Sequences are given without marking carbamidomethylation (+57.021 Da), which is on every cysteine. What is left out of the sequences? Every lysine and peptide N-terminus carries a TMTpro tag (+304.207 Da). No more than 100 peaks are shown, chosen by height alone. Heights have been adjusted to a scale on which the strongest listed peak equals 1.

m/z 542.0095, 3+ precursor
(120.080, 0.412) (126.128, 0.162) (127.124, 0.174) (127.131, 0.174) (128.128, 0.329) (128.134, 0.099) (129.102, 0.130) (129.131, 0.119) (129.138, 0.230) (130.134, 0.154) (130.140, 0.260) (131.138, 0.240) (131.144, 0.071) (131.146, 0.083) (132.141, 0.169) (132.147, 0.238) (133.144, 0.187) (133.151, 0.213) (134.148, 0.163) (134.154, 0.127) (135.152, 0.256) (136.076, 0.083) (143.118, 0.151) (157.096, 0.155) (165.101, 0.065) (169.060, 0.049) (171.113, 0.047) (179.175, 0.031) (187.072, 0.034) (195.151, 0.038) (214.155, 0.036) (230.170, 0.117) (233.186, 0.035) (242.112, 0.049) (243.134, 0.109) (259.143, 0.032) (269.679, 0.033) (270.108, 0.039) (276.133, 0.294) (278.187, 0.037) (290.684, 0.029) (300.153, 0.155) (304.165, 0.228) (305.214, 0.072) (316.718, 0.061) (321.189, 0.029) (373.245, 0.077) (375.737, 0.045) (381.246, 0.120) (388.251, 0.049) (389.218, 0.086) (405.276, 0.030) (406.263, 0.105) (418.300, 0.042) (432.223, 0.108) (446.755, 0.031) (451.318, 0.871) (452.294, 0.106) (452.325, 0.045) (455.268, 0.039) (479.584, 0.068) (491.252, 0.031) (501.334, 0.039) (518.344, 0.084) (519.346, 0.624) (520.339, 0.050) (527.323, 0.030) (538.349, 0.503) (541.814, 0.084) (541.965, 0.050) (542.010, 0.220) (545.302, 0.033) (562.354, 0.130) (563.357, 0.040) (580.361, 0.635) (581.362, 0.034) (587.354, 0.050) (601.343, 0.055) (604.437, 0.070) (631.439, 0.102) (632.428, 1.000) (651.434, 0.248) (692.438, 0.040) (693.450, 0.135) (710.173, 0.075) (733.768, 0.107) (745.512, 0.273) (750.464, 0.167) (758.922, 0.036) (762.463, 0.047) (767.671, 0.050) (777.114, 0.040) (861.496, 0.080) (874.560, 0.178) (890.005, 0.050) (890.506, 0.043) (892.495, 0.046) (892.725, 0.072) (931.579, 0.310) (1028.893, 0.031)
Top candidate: TLILEGLEK (99%)
Modified residues: only the fixed ones | Molecular formula: C62[13C]14H132N12[15N]4O21 | Precursor error: -2.3 ppm | Matched intensity: 66% | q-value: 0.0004 | Protein match: von Willebrand factor A domain-containing protein 8 (VWA8, A3KMH1) | Organism: Homo sapiens | Precursor neutral mass: 1623.007 Da | Stretches of unproven order: none
What each peak is:
* 126.128 = tag reporter
* 127.124 = tag reporter
* 127.131 = tag reporter
* 128.128 = tag reporter
* 128.134 = tag reporter
* 129.131 = tag reporter
* 129.138 = tag reporter
* 130.134 = tag reporter
* 130.140 = tag reporter
* 131.138 = tag reporter
* 131.144 = tag reporter
* 131.146 = tag reporter
* 132.141 = tag reporter
* 132.147 = tag reporter
* 133.144 = tag reporter
* 133.151 = tag reporter
* 134.148 = tag reporter
* 134.154 = tag reporter
* 135.152 = tag reporter
* 143.118 = internal GL-CO
* 169.060 = internal EG-H2O
* 171.113 = internal GL
* 187.072 = internal EG
* 243.134 = internal LE
* 290.684 = y2²⁺
* 300.153 = internal LEG
* 305.214 = whole tag
* 375.737 = y4²⁺
* 406.263 = b1
* 451.318 = y1
* 452.325 = y1 iso1
* 501.334 = b2-H2O
* 519.346 = b2
* 542.010 = prec³⁺
* 562.354 = y2-H2O
* 563.357 = y2-H2O iso1
* 580.361 = y2
* 581.362 = y2 iso1
* 604.437 = a3
* 632.428 = b3
* 693.450 = y3
* 745.512 = b4
* 750.464 = y4
* 861.496 = y5-H2O
* 874.560 = b5
* 931.579 = b6

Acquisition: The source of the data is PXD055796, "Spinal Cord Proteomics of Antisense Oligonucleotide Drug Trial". The sample derives from Homo sapiens. Experimental condition: run type: fraction series; material: spinal cord tissue; extract: high-pH reversed-phase peptide fraction; fraction: 05. Digestion: trypsin. The peptide ions were fragmented by HCD; the mass spectrometer was Orbitrap Astral.